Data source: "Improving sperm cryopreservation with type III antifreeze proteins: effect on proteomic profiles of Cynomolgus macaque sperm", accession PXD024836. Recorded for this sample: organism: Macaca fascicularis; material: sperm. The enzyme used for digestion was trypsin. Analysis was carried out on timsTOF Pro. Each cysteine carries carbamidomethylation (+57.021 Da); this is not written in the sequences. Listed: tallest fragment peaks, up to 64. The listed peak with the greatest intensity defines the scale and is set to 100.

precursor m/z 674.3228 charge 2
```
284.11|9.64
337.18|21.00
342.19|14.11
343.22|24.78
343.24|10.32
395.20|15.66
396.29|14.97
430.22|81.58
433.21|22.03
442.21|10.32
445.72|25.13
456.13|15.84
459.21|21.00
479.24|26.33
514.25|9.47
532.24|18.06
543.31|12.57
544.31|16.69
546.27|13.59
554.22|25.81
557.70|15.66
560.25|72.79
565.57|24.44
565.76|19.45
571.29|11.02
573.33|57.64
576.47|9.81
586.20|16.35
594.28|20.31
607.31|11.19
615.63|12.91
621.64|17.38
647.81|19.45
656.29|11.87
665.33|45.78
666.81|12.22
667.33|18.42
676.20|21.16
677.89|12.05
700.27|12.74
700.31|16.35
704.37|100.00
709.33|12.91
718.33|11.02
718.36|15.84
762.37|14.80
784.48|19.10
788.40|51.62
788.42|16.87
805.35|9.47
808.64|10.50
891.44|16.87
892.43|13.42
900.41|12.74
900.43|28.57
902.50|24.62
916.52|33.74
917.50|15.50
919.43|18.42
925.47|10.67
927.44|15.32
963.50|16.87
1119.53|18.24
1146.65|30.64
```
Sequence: EVGHHASSIPDAK
Assignment confidence: probable, 90%
Bonds covered: 7 of 12; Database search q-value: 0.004; Measured neutral mass: 1346.631 Da; Residues whose order the peaks leave open: E1-V2, G3-H4, A6-S7, P10-D11, A12-K13
Peaks accounted for: 430.22 [y4], 543.31 [y5], 560.25 [b5], 565.76 [b11(2+)], 665.33 [parent-H2O(2+)], 700.31 [b7-H2O], 718.33 [b7], 788.42 [y8], 805.35 [b8], 900.43 [b9-H2O], 925.47 [y9], 1119.53 [y11]